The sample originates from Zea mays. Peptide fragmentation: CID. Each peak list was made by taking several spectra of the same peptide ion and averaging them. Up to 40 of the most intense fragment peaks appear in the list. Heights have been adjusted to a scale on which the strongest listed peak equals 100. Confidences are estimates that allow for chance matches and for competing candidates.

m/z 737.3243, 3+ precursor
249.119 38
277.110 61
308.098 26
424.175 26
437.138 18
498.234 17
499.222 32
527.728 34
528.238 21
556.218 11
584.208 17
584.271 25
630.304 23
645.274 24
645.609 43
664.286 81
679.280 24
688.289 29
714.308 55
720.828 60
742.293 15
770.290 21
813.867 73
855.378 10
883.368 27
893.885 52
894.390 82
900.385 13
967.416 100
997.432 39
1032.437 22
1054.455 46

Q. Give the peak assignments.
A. 498.234: y(4)+, 714.308: y(6)+, 900.385: y(7)+, 997.432: y(8)+, 499.222: y(8)++, 1054.455: y(9)+, 527.728: y(9)++, 584.271: y(10)++, 664.286: y(11)++, 720.828: y(12)++, 813.867: y(13)++, 893.885: y(14)++, 967.416: y(15)++, 645.274: y(15)+++, 688.289: y(16)+++, 277.110: b(2)+, 424.175: b(3)+, 584.208: b(4)+, 770.290: b(5)+, 883.368: b(6)+, 249.119: a(2)+, 556.218: a(4)+, 742.293: a(5)+, 855.378: a(6)+, 308.098: FC(+57.02) internal, 437.138: EFC(+57.02) internal, 528.238: y(9)++ iso1, 645.609: y(15)+++ iso1, 894.390: y(14)++ iso1

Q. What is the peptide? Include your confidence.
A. FEFC(+57.02)WLC(+57.02)LGPWSEHGER (prob. 0.99)